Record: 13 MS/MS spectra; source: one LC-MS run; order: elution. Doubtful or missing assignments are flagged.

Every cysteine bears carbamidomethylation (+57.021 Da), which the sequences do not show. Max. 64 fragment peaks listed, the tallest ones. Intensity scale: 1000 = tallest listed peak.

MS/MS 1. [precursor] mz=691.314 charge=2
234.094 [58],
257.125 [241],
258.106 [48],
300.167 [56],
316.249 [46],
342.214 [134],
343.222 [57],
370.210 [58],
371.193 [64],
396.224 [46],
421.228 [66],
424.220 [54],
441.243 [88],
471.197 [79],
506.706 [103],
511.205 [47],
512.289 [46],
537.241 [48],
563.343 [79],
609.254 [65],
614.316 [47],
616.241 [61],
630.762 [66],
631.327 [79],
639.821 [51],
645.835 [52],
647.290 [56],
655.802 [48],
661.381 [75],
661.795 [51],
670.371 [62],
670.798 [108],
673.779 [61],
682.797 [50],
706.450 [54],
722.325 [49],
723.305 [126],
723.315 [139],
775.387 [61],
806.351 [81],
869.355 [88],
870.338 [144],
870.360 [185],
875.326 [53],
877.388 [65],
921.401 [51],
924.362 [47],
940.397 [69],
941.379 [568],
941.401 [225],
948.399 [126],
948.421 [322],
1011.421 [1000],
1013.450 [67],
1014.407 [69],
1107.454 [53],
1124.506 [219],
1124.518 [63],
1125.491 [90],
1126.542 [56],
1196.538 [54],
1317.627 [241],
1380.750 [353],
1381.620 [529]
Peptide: ANALAAM[+15.9949]NN[+0.9840]SMTR
Posterior probability: 70%
Other possibilities: ANALAAM[+15.9949]N[+0.9840]NSMTR - 20%
What each peak is, taking the likeliest candidate: 723.31 y6, 870.34 y7, 941.38 y8, 471.20 y8^2+, 506.71 y9^2+, 1125.49 y10, 1196.54 y11, 655.80 y12^2+, 257.13 b3, 370.21 b4, 441.24 b5, 512.29 b6, 924.36 y8-NH3, 948.42 y9-CH4SO, 647.29 y12-NH3^2+, 424.22 b5-NH3, 342.21 a4, 682.80 precursor-NH3^2+, 1381.62 precursor

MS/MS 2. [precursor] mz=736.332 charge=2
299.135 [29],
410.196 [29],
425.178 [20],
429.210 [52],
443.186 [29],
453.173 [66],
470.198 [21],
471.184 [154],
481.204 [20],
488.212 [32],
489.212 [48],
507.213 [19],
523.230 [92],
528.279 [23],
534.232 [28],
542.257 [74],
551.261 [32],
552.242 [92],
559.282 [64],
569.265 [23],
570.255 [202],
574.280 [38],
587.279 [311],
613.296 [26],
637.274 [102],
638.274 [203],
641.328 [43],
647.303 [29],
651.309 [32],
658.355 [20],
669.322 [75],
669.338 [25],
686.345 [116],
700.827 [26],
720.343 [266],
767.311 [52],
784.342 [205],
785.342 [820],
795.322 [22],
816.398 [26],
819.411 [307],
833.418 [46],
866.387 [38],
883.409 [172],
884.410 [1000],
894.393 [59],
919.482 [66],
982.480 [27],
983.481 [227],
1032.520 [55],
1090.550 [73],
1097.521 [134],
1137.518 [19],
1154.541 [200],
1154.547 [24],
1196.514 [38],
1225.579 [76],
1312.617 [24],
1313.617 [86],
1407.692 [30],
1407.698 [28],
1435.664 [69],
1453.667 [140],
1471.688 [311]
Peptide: ASSAGNVVFN[+0.9840]NSM[+15.9949]R as its M+1 isotope
Posterior probability: 50%
Other possibilities: n/a
What each peak is: 523.23 y4, 638.27 y5, 785.34 y6, 884.41 y7, 983.48 y8, 1097.52 y9, 1154.54 y10, 1225.58 y11, 613.30 y11^2+, 1312.62 y12, 488.21 b6, 587.28 b7, 686.35 b8, 833.42 b9, 767.31 y6-H2O, 866.39 y7-H2O, 1137.52 y10-NH3, 299.14 b4-H2O, 470.20 b6-H2O, 471.18 b6-NH3, 569.27 b7-H2O, 570.26 b7-NH3, 669.32 b8-NH3, 816.40 b9-NH3, 1313.62 y12 isotope

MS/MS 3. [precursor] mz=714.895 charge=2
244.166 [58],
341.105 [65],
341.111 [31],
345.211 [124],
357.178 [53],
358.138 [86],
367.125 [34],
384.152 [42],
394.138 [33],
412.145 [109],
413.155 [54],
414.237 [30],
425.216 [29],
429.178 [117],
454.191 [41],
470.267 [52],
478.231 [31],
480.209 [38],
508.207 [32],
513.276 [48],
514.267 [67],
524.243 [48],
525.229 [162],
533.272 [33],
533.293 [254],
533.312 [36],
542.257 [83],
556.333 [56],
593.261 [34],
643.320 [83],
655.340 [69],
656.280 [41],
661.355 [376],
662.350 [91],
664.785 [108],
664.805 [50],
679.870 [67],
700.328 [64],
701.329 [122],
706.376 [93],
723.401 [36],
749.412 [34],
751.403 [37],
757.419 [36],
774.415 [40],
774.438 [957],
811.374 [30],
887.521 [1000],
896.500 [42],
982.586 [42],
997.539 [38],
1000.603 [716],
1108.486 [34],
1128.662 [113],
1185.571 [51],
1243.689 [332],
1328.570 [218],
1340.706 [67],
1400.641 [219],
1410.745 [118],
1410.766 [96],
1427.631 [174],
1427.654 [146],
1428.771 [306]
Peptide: ANN[+0.9840]QIILQTSTPK
Posterior probability: 85%
Other possibilities: AN[+0.9840]NQIILQTSTPK - 10%
Order not fixed by the main ion series: A1-N2, P12-K13
What each peak is, taking the likeliest candidate: 244.17 y2, 345.21 y3, 533.29 y5, 661.36 y6, 774.44 y7, 887.52 y8, 1000.60 y9, 1128.66 y10, 1243.69 y11, 429.18 b4, 542.26 b5, 655.34 b6, 997.54 b9, 414.24 y4-H2O, 757.42 y7-NH3, 982.59 y9-H2O, 1340.71 y12-NH3, 412.15 b4-NH3, 524.24 b5-H2O, 525.23 b5-NH3, 751.40 b7-NH3, 706.38 precursor-NH3^2+, 1428.77 precursor, 357.18 int(N[+0.9840]QI), 358.14 int(NN[+0.9840]Q)

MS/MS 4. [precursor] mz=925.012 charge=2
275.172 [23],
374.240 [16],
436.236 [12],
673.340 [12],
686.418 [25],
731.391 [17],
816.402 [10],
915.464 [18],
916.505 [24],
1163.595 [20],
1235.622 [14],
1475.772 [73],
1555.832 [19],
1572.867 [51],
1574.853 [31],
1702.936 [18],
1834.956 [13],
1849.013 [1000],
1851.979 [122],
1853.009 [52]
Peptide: YILSDNTQ[+0.9840]KVAQIVKQ
Posterior probability: 60%
Other possibilities: YILSDN[+0.9840]TQKVAQIVKQ - 25%
What each peak is, taking the likeliest candidate: 275.17 y2, 374.24 y3, 686.42 y6, 1572.87 y14, 1163.60 b10, 1475.77 b13, 1574.85 b14, 1702.94 b15, 1555.83 y14-NH3, 673.34 b12-NH3^2+, 916.51 precursor-NH3^2+, 1849.01 precursor

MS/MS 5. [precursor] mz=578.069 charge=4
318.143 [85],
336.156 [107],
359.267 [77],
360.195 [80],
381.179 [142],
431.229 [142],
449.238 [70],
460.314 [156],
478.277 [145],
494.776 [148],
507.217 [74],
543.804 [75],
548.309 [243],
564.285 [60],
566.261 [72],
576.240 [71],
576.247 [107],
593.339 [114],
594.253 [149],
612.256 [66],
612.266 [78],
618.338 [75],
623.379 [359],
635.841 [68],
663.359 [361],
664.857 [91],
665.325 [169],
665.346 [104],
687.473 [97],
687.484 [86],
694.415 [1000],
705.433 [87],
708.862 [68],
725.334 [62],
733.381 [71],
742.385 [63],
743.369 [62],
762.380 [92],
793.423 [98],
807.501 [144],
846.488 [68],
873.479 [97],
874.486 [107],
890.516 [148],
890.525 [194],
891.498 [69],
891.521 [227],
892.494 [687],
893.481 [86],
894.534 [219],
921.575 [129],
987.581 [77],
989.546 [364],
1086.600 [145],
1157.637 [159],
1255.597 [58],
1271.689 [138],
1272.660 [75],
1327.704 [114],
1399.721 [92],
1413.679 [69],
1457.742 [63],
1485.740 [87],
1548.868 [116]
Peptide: VKVQ[+0.9840]HIANPPADGSSIAYTLVK
Posterior probability: 60%
Other possibilities: VKVQHIAN[+0.9840]PPADGSSIAYTLVK - 15%; VKVQHIANPPADGSSIAYTLVK as its M+1 isotope - 15%
What each peak is, taking the likeliest candidate: 359.27 y3, 460.31 y4, 623.38 y5, 694.42 y6, 807.50 y7, 894.53 y8, 593.34 b5, 891.50 b8, 494.78 b9^2+, 1271.69 b12, 664.86 b13^2+, 793.42 y16-H2O^2+, 874.49 b8-NH3, 1485.74 b15-NH3, 743.37 b15-NH3^2+, 336.16 int(AYT), 381.18 int(PPAD), 449.24 int(IAYT)

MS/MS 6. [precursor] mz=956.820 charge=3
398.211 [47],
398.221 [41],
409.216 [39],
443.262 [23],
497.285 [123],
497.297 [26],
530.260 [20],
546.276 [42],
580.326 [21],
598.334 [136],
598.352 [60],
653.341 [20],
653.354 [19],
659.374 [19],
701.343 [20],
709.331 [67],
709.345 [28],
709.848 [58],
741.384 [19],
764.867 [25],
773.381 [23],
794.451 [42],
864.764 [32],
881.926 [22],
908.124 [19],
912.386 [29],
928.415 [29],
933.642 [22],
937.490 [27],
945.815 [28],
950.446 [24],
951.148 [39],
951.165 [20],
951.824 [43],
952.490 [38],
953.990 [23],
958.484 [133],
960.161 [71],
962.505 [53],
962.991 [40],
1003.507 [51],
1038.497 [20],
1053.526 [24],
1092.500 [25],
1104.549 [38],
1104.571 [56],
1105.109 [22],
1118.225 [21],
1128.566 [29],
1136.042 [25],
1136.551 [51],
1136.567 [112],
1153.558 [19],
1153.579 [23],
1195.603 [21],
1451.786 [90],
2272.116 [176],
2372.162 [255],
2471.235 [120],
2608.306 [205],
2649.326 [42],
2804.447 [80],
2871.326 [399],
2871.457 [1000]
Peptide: FIHVTPVNLSTNQPTM[+15.9949]QGN[+0.9840]IIHAYR
Posterior probability: 45%
Other possibilities: FIHVTPVNLSTNQPTM[+15.9949]Q[+0.9840]GNIIHAYR - 35%
What each peak is, taking the likeliest candidate: 409.22 y3, 546.28 y4, 659.37 y5, 709.35 y12^2+, 773.38 y13^2+, 1136.04 y20^2+, 2372.16 y21, 2471.24 y22, 2608.31 y23, 398.22 b3, 497.29 b4, 598.33 b5, 794.45 b7, 1451.79 b13, 962.99 b17^2+, 764.87 y13-NH3^2+, 580.33 b5-H2O, 653.35 b12-H2O^2+, 953.99 b17-H2O^2+, 1153.58 b21-NH3^2+, 951.15 precursor-NH3^3+, 1136.55 y20^2+ isotope

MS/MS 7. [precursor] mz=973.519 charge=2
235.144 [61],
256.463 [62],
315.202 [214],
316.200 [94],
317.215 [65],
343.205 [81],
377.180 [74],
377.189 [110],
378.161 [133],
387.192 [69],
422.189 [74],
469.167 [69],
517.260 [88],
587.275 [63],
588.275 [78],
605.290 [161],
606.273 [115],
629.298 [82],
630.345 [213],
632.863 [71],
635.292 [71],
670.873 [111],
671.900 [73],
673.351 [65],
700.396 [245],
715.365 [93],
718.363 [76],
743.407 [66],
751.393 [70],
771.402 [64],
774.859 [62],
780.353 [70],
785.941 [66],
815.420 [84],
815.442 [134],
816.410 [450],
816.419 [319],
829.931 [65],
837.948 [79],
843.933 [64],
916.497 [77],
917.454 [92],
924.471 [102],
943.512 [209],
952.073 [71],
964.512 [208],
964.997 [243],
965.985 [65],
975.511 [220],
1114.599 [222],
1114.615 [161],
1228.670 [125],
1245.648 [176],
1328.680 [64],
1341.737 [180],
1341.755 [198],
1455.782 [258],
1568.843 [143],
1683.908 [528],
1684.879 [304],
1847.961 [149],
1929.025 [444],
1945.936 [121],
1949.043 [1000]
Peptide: VYNLDIN[+0.9840]GLKNALSN[+0.9840]APK
Posterior probability: 55%
Other possibilities: VYNLDINGLKN[+0.9840]ALSN[+0.9840]APK - 10%
What each peak is, taking the likeliest candidate: 315.20 y3, 517.26 y5, 630.35 y6, 815.42 y8, 943.51 y9, 1228.67 y12, 1341.74 y13, 1683.91 y16, 377.18 b3, 605.29 b5, 718.36 b6, 1245.65 b11, 816.42 b15^2+, 587.28 b5-H2O, 588.28 b5-NH3, 1684.88 b16-H2O, 235.14 a2, 964.51 precursor-H2O^2+, 965.00 precursor-NH3^2+

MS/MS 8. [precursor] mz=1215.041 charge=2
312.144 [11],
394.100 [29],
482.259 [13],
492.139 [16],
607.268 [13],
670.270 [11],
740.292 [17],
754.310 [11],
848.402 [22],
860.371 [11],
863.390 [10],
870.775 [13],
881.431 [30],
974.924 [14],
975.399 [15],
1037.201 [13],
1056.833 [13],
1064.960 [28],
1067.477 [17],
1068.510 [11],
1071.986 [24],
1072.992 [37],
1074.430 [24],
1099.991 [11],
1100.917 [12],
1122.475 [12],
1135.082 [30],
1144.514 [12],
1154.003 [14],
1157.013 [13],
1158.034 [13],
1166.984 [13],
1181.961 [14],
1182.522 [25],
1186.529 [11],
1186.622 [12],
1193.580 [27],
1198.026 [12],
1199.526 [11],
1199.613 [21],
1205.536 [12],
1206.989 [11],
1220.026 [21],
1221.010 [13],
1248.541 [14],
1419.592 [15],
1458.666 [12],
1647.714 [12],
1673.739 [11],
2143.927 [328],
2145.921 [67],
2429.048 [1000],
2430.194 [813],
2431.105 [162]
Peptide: DGIPVNCTNFQ[+0.9840]N[+0.9840]GEVEDYTVR
Posterior probability: 55%
Other possibilities: DGIPVNCTN[+0.9840]FQN[+0.9840]GEVEDYTVR - 10%
What each peak is, taking the likeliest candidate: 881.43 y7, 1182.52 y10, 1458.67 y12, 1673.74 y14, 2143.93 y18, 482.26 b5, 1419.59 b13, 1647.71 b15

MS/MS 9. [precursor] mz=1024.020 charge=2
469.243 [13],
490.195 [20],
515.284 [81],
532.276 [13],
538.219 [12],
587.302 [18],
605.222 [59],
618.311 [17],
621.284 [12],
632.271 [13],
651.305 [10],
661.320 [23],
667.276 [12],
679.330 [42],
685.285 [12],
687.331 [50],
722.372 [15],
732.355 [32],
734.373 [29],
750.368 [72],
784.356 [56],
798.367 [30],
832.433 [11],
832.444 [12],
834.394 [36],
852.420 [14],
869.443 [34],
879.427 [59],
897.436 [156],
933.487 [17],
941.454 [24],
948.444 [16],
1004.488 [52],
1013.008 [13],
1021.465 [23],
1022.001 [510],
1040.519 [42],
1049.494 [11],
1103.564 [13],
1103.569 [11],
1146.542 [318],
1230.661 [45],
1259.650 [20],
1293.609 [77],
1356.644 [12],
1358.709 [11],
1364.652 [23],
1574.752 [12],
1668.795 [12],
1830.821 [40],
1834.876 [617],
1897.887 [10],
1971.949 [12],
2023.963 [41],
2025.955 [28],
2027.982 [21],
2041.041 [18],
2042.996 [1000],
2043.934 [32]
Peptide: VIPYNDDPSITTIQ[+0.9840]DINK
Posterior probability: 15%
Other possibilities: VIPYNDDPSITTIQDIN[+0.9840]K - 10%
What each peak is, taking the likeliest candidate: 618.31 y5, 832.44 y7, 933.49 y8, 1230.66 y11, 1574.75 y14, 1834.88 y16

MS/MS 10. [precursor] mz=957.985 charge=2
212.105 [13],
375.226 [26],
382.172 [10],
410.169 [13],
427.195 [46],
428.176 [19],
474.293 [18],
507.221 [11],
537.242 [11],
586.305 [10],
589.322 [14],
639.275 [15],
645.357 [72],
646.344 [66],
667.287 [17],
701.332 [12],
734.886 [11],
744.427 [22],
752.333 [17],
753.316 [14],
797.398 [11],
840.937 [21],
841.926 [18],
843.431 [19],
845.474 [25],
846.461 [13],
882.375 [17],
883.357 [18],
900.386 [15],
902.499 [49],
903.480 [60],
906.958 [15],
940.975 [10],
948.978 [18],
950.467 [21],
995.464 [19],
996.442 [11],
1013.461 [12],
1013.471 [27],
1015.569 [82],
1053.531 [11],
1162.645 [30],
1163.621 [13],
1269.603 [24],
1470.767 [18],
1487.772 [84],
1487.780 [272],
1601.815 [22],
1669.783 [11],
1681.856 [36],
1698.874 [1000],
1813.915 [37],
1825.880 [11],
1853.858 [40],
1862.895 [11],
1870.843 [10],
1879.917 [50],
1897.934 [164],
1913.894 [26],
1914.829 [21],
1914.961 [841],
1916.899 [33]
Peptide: TN[+0.9840]PNPNNFLGTVGNVEVK
Posterior probability: 90%
Other possibilities: TNPN[+0.9840]PNNFLGTVGNVEVK - 5%
Order not fixed by the main ion series: P5-N6, G13-N14, V17-K18
What each peak is, taking the likeliest candidate: 375.23 y3, 474.29 y4, 645.36 y6, 744.43 y7, 845.47 y8, 902.50 y9, 1015.57 y10, 1162.65 y11, 1487.78 y14, 1601.82 y15, 1698.87 y16, 1813.92 y17, 428.18 b4, 639.28 b6, 753.32 b7, 900.39 b8, 1013.47 b9, 1669.78 b16, 1470.77 y14-NH3, 1681.86 y16-NH3, 840.94 y16-H2O^2+, 410.17 b4-H2O, 507.22 b5-H2O, 882.38 b8-H2O, 883.36 b8-NH3, 995.46 b9-H2O, 996.44 b9-NH3, 948.98 precursor-H2O^2+, 1914.96 precursor, 212.11 int(PN), 537.24 int(PNPNN)

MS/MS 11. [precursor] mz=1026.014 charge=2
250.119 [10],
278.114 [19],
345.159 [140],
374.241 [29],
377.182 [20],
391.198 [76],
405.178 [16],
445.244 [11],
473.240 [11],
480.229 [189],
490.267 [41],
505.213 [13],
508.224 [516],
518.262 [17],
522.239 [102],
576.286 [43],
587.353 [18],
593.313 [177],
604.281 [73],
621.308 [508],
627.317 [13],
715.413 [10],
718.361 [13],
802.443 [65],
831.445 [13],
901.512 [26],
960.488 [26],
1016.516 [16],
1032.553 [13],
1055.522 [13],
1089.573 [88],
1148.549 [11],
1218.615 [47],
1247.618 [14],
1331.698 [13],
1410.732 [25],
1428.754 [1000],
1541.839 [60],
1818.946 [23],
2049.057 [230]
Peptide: MVNYIPIEGMVSQ[+0.9840]NVLNK as its M+1 isotope
Posterior probability: 30%
Other possibilities: MVNYIPIEGMVSQ[+0.9840]N[+0.9840]VLNK - 5%
What each peak is, taking the likeliest candidate: 374.24 y3, 587.35 y5, 345.16 b3, 508.22 b4, 621.31 b5, 718.36 b6, 831.45 b7, 960.49 b8, 1148.55 b10, 1247.62 b11, 604.28 b5-NH3, 480.23 a4, 593.31 a5, 1016.52 precursor-H2O^2+, 377.18 int(VNY), 391.20 int(NYI), 490.27 int(VNYI), 627.32 int(PIEGMV)

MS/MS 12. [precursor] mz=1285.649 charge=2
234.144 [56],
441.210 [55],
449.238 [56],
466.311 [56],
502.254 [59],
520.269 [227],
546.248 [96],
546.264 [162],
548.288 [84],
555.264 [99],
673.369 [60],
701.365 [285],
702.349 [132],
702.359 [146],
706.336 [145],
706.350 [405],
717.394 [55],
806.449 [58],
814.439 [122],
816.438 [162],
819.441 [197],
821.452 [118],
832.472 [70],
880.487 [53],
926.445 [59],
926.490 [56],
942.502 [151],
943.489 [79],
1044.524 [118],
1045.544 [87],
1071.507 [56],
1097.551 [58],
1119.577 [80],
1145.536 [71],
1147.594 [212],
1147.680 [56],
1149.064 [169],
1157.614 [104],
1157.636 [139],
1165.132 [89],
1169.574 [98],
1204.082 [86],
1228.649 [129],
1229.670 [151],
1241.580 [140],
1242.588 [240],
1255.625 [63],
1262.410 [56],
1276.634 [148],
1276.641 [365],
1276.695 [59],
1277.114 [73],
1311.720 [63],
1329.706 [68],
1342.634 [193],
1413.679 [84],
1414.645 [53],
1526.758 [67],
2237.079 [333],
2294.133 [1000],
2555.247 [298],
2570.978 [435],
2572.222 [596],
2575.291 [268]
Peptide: YLGPN[+0.9840]GVLQTLATGSYDIWANTSK
Posterior probability: 60%
Other possibilities: YLGPNGVLQ[+0.9840]TLATGSYDIWANTSK - 40%
What each peak is, taking the likeliest candidate: 234.14 y2, 449.24 y4, 520.27 y5, 706.35 y6, 819.44 y7, 1241.58 y11, 1342.63 y12, 1413.68 y13, 1526.76 y14, 2237.08 y21, 2294.13 y22, 546.25 b5, 702.35 b7, 943.49 b9, 1044.52 b10, 1157.61 b11, 1228.65 b12, 1329.71 b13, 502.25 y5-H2O, 926.45 b9-NH3, 1311.72 b13-H2O, 1276.63 precursor-H2O^2+, 1277.11 precursor-NH3^2+

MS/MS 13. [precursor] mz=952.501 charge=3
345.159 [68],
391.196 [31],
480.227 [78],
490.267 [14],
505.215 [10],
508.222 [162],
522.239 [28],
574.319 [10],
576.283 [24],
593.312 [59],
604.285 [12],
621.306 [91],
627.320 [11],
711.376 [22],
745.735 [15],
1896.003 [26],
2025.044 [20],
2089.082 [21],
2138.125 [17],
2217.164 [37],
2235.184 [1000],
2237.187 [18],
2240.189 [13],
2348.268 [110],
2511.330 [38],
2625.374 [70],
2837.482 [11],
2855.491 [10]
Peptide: MVNYIPIEGMVSQ[+0.9840]NVLNKIHNIQ[+0.9840]AK
Posterior probability: 20%
Other possibilities: MVNYIPIEGMVSQ[+0.9840]NVLNKIHN[+0.9840]IQAK - 15%; MVNYIPIEGMVSQN[+0.9840]VLNKIHNIQ[+0.9840]AK - 15%; MVNYIPIEGMVSQNVLN[+0.9840]KIHNIQ[+0.9840]AK - 15%
What each peak is, taking the likeliest candidate: 574.32 y5, 711.38 y6, 1896.00 y17, 2025.04 y18, 2138.13 y19, 2235.18 y20, 2348.27 y21, 2511.33 y22, 2625.37 y23, 345.16 b3, 508.22 b4, 621.31 b5, 2217.16 y20-H2O, 604.29 b5-NH3, 480.23 a4, 593.31 a5, 2855.49 precursor, 391.20 int(NYI), 490.27 int(VNYI), 627.32 int(PIEGMV)

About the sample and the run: The biological source of the sample is Chryseobacterium nematophagum. Sample conditions: material: culture supernatant (secreted proteins); genotype: wild type; time: overnight culture; extract: TCA precipitation. Digest: trypsin. MS/MS acquired on timsTOF HT.